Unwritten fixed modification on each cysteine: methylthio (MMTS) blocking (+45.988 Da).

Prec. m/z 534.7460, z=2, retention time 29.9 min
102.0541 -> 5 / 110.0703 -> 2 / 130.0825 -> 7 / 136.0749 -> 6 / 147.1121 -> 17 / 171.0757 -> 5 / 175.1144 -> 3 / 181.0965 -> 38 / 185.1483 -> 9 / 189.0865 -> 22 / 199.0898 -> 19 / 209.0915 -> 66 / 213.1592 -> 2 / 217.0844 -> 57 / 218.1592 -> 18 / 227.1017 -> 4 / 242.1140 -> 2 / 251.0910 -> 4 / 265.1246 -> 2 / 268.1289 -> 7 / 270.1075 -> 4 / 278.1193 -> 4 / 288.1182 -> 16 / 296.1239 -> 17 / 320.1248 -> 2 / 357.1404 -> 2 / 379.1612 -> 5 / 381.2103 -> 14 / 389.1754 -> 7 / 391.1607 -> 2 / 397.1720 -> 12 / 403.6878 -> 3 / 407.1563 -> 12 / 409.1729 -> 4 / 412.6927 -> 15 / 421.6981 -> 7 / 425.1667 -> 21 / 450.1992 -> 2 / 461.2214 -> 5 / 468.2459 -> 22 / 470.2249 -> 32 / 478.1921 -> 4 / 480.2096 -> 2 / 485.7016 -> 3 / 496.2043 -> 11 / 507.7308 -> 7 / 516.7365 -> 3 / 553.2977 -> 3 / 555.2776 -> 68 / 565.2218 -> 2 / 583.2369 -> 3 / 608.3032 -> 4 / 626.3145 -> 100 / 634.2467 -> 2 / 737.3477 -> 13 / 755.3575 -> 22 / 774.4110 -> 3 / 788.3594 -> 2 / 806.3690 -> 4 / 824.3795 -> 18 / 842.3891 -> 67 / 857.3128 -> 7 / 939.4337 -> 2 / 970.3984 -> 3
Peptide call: EPSEASSYAK [0.99]
Calculated mass: 1067.4771 Da; Mass error: +0.3 ppm; Cleavages seen: 8 of 9; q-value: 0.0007; From protein: DUF4794 domain-containing protein (HPBE_LOCUS426, A0A183F2Q1); Residues: 219-228; Organism: Heligmosomoides polygyrus; Residues the ladder does not order: Y8-A9
What each peak is: y1 147.1121 | y3 381.2103 | y4 468.2459 | y5 555.2776 | y6 626.3145 | y7 755.3575 | y8 842.3891 | y8 2+ 421.6981 | y9 939.4337 | y9 2+ 470.2249 | b2 227.1017 | y6-H2O 608.3032 | y7-H2O 737.3477 | y8-H2O 824.3795 | y8-H2O 2+ 412.6927 | y9-H2O 2+ 461.2214 | b2-H2O 209.0915 | b3-H2O 296.1239 | b4-H2O 425.1667 | b5-H2O 496.2043 | b6-H2O 583.2369 | a1 102.0541 | int(SEA-H2O) 270.1075 | int(SEA) 288.1182 | int(ASSY) 409.1729 | immonium Y 136.0749

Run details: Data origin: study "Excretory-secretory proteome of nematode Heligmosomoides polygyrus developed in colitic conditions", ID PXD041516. Sample species: Heligmosomoides polygyrus bakeri. The study compares the excretory-secretory proteins of Heligmosomoides polygyrus bakeri fourth-stage larvae, males and females, that developed in mice with dextran sulphate sodium-induced colitis or in untreated control mice. Larvae were collected six days after infection, cultured by sex, and their secreted proteins identified by LC-MS/MS. The digesting enzyme was trypsin. The mass spectrometer used for acquisition was LTQ Orbitrap Elite.